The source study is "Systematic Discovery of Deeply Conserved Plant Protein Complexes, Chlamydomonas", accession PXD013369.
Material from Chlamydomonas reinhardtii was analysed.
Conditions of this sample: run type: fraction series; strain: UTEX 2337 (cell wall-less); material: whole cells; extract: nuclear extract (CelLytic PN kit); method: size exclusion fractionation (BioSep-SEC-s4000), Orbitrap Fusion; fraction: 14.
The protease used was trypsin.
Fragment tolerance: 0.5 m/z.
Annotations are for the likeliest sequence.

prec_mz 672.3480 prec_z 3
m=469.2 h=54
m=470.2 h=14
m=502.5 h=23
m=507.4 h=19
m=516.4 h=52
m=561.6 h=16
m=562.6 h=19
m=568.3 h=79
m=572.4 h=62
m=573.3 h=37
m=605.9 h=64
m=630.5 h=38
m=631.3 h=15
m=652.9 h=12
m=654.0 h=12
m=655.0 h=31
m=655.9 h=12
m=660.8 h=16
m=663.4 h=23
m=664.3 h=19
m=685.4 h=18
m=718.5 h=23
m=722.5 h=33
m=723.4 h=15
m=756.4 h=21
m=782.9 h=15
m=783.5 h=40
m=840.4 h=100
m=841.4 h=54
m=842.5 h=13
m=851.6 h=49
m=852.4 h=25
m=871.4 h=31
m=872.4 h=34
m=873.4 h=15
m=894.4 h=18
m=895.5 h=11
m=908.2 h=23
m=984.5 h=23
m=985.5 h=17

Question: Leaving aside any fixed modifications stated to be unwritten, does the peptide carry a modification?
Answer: Nope.

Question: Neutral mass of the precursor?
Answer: A neutral mass of 2014.022 Da follows from (m/z − 1.00728) × 3.

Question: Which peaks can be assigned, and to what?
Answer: 572.4 y5; 685.4 y6; 756.4 y7; 871.4 y8; 984.5 y9; 561.6 y10^2+; 718.5 y13^2+; 782.9 y14^2+; 851.6 y15^2+; 568.3 y15^3+; 908.2 y16^2+; 605.9 y16^3+; 894.4 b8; 516.4 b9^2+; 630.5 b11^2+; 722.5 b13^2+; 872.4 b16^2+; 507.4 b9-H2O^2+; 895.5 b8 M+1; 985.5 y9 M+1

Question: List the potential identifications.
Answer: SLLHESNLHLDALGENPR (99%)

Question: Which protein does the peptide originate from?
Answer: Uncharacterized protein (CHLRE_02g091450v5, A0A2K3E198), residues 262 to 279.

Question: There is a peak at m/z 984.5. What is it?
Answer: m/z 984.5: y9, the last 9 residues (LDALGENPR), charge 1+.

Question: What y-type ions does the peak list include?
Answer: y5, y6, y7, y8, y9, y10, y13, y14, y15 and y16.